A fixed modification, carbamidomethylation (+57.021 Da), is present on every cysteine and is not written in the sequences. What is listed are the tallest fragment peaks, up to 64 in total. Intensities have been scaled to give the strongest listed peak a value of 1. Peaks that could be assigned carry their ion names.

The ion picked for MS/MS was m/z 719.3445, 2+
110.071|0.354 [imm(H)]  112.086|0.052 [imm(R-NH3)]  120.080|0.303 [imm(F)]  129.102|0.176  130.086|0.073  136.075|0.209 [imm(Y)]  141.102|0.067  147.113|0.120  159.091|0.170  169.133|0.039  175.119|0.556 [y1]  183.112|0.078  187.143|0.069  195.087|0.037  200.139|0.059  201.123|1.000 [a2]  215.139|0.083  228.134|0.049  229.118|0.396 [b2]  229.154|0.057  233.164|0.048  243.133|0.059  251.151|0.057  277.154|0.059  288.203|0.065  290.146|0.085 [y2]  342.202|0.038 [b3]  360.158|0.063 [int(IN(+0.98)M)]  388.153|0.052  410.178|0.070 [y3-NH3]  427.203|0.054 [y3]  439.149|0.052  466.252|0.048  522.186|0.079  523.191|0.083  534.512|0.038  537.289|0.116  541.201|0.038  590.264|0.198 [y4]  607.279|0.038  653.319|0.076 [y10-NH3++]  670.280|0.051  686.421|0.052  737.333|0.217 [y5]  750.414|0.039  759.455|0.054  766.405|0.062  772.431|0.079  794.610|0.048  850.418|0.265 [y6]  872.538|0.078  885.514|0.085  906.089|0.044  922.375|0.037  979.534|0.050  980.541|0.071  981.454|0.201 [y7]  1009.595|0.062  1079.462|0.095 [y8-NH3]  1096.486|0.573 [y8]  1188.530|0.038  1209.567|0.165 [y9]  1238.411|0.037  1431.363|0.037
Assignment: DIIN(+0.98)MLFYHDR
Confidence: 99%
Mods: deamidation on N4 | Calculated monoisotopic mass: 1436.6758 Da | Intensity explained: 64% | Cleavages seen: 9 of 10 | Protein's organism: Homo sapiens | Stretches of unproven order: D1-I2

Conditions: The sample was prepared from Homo sapiens. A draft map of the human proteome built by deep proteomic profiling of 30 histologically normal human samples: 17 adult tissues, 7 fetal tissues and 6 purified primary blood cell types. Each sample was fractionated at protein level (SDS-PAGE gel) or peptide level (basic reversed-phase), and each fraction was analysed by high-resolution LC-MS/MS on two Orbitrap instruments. Recorded for this sample: clinical group: histologically normal; time: adult; material: liver; extract: basic reversed-phase peptide fractionation; method: basic reversed-phase fractionation, LTQ Orbitrap Elite; fraction: 23. The protease here was trypsin. Note that fragmentation was by HCD.